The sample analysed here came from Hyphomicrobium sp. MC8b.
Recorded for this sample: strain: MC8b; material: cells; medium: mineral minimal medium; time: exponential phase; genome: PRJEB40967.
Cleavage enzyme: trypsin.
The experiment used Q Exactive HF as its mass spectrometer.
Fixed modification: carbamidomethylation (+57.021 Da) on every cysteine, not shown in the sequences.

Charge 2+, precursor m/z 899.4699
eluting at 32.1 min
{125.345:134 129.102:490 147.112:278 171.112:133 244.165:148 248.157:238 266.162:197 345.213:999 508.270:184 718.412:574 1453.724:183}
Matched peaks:
m/z 147.11: y(1) +K
m/z 248.16: y(2) +T
m/z 345.21: y(3) +P
m/z 508.27: y(4) +Y
m/z 718.41: y(6) +PL
m/z 266.16: b(2) +HK
m/z 1453.72: b(12)
m/z 129.10: y(1)-H2O
Proposed sequence: HKSHFDNLTPLYPTK (fairly high, 90%)
Modified residues: none; Source protein: Transcription termination factor Rho (rho, N0BBI6); Location: 129-143; Observed mass: 1796.925 Da; Order taken from the database: H1-K2, S3-T9, P10-L11